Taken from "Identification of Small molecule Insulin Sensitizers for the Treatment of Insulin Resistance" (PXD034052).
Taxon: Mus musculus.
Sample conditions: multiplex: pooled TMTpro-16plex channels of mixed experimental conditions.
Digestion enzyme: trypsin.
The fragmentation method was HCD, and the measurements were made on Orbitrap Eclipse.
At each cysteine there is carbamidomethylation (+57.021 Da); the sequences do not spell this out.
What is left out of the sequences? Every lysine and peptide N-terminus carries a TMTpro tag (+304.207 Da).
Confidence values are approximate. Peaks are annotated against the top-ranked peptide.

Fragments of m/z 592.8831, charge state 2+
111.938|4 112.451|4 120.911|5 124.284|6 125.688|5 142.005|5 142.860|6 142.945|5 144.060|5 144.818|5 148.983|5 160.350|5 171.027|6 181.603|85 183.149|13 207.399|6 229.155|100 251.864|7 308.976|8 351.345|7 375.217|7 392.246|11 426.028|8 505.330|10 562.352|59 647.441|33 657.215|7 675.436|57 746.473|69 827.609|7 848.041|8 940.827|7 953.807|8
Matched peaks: {"229.155": "y2 +PL", "392.246": "b1 +S", "505.330": "b2 +L", "562.352": "b3 +G", "675.436": "b4 +I", "746.473": "b5 +A", "647.441": "a4"}
Peptide: SLGIAPLPL
Confidence: 99%
Modifications: only the fixed ones; Calculated mass: 1183.7501 Da; Precursor error: +1.3 ppm; Share of listed intensity explained: 58%; Bonds covered: 6 of 8; From protein: Microtubule-associated protein 1S (Map1s, Q8C052); Position in protein: 357-365; Taxon: Mus musculus; Observed mass: 1183.752 Da; Peptide ends: one end was not made by the enzyme; Order not fixed by the main ion series: P6-L7, P8-L9